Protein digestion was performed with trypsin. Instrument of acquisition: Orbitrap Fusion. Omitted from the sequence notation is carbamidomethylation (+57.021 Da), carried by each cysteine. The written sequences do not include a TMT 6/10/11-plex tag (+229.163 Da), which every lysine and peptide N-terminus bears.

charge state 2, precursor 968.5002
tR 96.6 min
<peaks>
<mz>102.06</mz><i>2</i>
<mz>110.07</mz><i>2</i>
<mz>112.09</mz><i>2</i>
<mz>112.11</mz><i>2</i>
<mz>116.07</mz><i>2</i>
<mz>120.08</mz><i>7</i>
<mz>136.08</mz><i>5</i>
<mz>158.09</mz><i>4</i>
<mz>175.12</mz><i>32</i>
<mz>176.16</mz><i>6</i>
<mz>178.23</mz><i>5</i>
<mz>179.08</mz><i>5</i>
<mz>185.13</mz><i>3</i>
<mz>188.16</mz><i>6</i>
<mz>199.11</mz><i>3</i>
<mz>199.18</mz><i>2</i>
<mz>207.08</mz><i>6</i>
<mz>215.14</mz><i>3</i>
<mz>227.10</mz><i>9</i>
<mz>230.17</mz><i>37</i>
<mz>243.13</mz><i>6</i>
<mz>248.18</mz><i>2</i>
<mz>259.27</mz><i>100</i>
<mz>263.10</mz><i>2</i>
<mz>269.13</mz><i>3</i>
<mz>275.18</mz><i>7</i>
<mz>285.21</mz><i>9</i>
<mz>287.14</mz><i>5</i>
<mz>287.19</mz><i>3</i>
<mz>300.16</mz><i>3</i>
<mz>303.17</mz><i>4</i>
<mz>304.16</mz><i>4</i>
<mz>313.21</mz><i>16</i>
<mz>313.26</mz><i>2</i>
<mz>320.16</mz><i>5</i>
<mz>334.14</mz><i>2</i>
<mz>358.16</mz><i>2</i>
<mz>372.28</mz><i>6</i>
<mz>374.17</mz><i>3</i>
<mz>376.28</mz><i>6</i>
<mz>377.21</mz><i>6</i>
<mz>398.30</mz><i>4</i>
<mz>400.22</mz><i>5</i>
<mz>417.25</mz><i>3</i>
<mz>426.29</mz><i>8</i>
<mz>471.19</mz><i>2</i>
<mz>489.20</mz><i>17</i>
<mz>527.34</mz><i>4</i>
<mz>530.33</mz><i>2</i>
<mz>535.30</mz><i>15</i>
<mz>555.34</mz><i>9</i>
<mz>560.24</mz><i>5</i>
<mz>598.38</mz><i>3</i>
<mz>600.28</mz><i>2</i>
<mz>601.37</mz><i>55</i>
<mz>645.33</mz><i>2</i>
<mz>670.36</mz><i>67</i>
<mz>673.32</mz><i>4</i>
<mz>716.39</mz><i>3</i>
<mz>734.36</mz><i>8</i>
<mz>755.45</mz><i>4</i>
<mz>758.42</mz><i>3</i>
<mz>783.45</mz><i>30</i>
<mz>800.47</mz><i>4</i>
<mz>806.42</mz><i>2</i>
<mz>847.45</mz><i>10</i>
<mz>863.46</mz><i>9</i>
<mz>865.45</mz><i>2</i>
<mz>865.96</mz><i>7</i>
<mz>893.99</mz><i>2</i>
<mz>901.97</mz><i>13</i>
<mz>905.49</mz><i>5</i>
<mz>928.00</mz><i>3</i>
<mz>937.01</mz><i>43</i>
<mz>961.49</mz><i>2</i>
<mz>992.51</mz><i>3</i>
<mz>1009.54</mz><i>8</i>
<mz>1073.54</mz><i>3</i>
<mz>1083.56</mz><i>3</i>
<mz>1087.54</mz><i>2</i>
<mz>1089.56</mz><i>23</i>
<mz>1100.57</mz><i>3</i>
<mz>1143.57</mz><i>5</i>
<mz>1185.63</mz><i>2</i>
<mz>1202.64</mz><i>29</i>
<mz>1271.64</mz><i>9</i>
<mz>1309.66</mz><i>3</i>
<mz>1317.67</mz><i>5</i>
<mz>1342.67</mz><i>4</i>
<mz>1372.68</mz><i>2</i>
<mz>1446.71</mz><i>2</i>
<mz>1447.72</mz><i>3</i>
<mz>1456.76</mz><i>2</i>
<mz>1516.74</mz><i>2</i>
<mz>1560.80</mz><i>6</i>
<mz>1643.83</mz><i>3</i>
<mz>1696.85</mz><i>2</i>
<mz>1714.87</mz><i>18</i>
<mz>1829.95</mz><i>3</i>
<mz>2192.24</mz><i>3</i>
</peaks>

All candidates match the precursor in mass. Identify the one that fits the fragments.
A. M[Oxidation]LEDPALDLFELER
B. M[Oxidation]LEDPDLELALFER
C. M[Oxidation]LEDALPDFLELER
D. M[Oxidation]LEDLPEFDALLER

D, peptide M[Oxidation]LEDLPEFDALLER. Match counts for b and y ions: 8 for A, 8 for B, 8 for C and 16 for D.

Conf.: 99%
Marked peaks: 102.06 immonium E | 112.09 immonium R-NH3 | 120.08 immonium F | 158.09 y1-NH3 | 175.12 y1 | 230.17 whole tag | 287.14 y2-NH3 | 300.16 internal DAL | 304.16 y2 | 334.14 internal FDA | 358.16 internal LED | 374.17 internal PEF | 377.21 b1 | 400.22 y3-NH3 | 417.25 y3 | 426.29 b2-CH4SO | 489.20 internal PEFD | 530.33 y4 | 555.34 b3-CH4SO | 560.24 internal PEFDA | 601.37 y5 | 670.36 b4-CH4SO | 673.32 internal PEFDAL | 716.39 y6 | 734.36 b4 | 783.45 b5-CH4SO | 847.45 b5 | 863.46 y7 | 992.51 y8 | 1009.54 b7-CH4SO | 1073.54 b7 | 1089.56 y9 | 1202.64 y10 | 1271.64 b9-CH4SO | 1317.67 y11 | 1342.67 b10-CH4SO | 1446.71 y12 | 1447.72 y12 M+1